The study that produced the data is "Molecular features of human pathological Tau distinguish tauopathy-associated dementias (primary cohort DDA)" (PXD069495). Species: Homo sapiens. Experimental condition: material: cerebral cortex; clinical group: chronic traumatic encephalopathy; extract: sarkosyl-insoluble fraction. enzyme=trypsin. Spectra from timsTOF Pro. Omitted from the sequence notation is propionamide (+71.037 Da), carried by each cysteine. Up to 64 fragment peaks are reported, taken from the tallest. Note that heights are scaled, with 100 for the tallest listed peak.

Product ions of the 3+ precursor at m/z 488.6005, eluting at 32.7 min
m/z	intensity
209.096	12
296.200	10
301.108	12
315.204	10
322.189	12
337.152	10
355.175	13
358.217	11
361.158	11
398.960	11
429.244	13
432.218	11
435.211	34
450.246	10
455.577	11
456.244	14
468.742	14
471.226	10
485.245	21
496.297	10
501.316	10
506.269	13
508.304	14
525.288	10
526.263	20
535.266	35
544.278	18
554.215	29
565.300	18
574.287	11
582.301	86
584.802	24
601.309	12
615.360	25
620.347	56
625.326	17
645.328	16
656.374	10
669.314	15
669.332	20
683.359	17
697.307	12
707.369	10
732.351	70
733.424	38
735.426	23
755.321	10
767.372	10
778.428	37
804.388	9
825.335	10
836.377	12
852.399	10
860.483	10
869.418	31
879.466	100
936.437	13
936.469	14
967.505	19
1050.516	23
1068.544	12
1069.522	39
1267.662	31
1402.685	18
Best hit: VPVVSLHSTDNPAK (0.99)
Chemical formula: C64H106N18O21
Theoretical neutral mass: 1462.7780 Da
Mass error: +1.1 ppm
Share of listed intensity explained: 30%
Bonds covered: 10 of 13
Source protein: Inactive dipeptidyl peptidase 10 (DPP10, Q8N608)
Measured neutral mass: 1462.780 Da
Peaks accounted for:
- 296.200: b3
- 315.204: y3
- 429.244: y4
- 435.211: y8^2+
- 455.577: y13^3+
- 526.263: y5-H2O
- 535.266: y10^2+
- 544.278: y5
- 584.802: y11^2+
- 625.326: y12-H2O^2+
- 645.328: y6
- 732.351: y7
- 852.399: y8-NH3
- 869.418: y8
- 1069.522: y10
- 1267.662: y12